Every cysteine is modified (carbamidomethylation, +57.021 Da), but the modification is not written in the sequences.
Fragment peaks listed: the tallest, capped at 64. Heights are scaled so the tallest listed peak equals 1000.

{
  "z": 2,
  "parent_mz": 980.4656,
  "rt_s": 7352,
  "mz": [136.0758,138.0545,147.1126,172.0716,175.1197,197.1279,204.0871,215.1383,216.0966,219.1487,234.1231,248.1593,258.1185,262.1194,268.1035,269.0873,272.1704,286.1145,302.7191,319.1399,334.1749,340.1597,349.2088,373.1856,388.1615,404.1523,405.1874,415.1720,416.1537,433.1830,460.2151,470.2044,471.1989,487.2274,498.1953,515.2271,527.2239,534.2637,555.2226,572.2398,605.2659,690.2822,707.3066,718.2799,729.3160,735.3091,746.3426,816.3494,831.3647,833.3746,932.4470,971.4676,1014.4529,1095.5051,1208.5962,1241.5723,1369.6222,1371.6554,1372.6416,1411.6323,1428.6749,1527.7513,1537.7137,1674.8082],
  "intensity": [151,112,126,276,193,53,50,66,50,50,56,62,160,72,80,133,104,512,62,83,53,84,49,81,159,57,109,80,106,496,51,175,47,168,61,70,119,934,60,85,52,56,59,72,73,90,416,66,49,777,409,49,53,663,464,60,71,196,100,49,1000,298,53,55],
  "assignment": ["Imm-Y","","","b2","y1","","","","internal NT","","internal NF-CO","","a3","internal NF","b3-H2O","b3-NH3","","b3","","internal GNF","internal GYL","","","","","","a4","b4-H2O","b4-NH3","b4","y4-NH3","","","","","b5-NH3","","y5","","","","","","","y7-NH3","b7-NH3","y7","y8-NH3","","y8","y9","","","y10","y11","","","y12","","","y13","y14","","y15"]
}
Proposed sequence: NGNFVGYLYVSPDGNTSR (near certain, 99%)
Elemental formula: C86H126N24O29; Precursor error: +2.2 ppm; Intensity explained: 76%; Cleavages seen: 12 of 17; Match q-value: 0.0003; From protein: Staphylococcal nuclease domain-containing protein 1 (tsn-1, Q19328); Organism: Caenorhabditis elegans; Residues the ladder does not order: N1-G2, P12-D13, G14-S17

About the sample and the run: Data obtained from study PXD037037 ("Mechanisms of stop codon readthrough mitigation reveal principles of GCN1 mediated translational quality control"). The study covers Caenorhabditis elegans and Homo sapiens. Protein cleavage by trypsin. Spectra were acquired by HCD fragmentation; the instrument was Q Exactive HF.